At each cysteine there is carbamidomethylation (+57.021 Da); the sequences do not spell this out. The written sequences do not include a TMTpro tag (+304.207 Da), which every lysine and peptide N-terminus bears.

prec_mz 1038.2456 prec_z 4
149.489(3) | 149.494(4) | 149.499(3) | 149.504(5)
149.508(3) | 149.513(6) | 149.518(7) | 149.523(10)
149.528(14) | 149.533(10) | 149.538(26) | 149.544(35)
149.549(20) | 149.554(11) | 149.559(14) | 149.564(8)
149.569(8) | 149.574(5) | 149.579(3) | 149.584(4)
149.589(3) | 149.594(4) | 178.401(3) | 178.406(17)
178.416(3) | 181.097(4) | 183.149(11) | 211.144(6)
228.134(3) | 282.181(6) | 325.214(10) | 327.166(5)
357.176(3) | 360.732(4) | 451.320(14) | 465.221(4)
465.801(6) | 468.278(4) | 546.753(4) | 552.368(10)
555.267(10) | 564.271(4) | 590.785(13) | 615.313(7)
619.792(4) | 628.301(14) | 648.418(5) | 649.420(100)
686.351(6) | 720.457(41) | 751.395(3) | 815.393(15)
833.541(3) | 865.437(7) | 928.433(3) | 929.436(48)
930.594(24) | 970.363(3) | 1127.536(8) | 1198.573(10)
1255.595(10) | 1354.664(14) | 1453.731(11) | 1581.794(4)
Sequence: YM[Oxidation]AENPTAGVVQEEEEDNLEYDSDGNPIAPTK [0.99]
Chemical formula: C165[13C]14H275N39[15N]4O67S
Mass error: +0.7 ppm
Order taken from the database: P6-T7, E13-N26
Peak identities: internal PI-CO 183.149, internal PI 211.144, internal VQ 228.134, internal PIA 282.181, y3(2+) 325.214, internal PTAG 327.166, internal VQE 357.176, y4(2+) 360.732, y1 451.320, y6(2+) 465.801, b1 468.278, y2 552.368, b2 615.313, y3 649.420, b3 686.351, y4 720.457, b4-CH4SO 751.395, b4 815.393, y5 833.541, b5-CH4SO 865.437, b5 929.436, y6 930.594, b7 1127.536, b8 1198.573, b9 1255.595, b10 1354.664, b11 1453.731, b12 1581.794

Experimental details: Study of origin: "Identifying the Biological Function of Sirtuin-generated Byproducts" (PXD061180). Organism(s): Homo sapiens. Recorded for this sample: strain: HCT116; material: cell lysate; extract: soluble fraction after 48-58 °C heat gradient; multiplexed treatments: water control, O-acetyl-ADP-ribose, ADP-ribose, nicotinamide, NAD, AMP (1 mM each). For digestion, trypsin was used. The instrument was Orbitrap Fusion Lumos, and the fragmentation method was HCD.